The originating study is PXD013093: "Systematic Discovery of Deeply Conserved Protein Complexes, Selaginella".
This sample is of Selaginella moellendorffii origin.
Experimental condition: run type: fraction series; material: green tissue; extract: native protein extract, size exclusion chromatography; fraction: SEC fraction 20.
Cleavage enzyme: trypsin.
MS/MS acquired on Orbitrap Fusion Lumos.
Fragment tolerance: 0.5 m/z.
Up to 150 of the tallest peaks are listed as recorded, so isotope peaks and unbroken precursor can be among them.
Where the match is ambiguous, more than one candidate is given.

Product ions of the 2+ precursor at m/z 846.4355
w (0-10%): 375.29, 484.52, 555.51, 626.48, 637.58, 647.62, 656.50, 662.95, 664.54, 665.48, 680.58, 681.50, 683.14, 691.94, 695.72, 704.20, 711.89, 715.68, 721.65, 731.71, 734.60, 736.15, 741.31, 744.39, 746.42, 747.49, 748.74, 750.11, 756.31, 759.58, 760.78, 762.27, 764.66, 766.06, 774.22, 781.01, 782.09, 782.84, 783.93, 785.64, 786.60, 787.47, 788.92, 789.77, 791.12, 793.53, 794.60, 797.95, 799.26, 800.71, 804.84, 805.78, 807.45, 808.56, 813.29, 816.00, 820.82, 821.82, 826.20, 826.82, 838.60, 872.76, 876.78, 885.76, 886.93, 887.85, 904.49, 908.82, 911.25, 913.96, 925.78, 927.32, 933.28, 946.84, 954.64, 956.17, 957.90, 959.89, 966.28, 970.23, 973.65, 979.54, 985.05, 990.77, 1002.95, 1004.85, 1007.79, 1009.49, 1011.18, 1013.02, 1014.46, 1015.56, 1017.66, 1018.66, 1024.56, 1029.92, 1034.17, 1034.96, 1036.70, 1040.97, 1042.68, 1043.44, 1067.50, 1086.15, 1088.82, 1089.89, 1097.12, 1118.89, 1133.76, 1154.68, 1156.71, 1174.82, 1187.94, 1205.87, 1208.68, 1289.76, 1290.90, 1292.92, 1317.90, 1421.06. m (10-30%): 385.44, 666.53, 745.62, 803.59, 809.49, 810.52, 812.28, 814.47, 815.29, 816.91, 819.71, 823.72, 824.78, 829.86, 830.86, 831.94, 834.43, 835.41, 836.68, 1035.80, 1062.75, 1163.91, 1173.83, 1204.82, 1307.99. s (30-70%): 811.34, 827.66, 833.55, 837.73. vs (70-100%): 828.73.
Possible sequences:
* QASLEQYSETAVLPR 90%
Mods: none
Formula: C73H118N20O26
Precursor error: +2.3 ppm
Bond coverage: 10 of 14
Precursor neutral mass: 1690.856 Da
Identified fragments: 385.44 y3, 484.52 y4, 555.51 y5, 656.50 y6, 785.64 y7, 786.60 y7 isotope, 803.59 b7-NH3, 837.73 precursor-H2O++, 872.76 y8, 1035.80 y9, 1163.91 y10, 1208.68 b11, 1290.90 b12-NH3, 1292.92 y11, 1307.99 b12, 1421.06 b13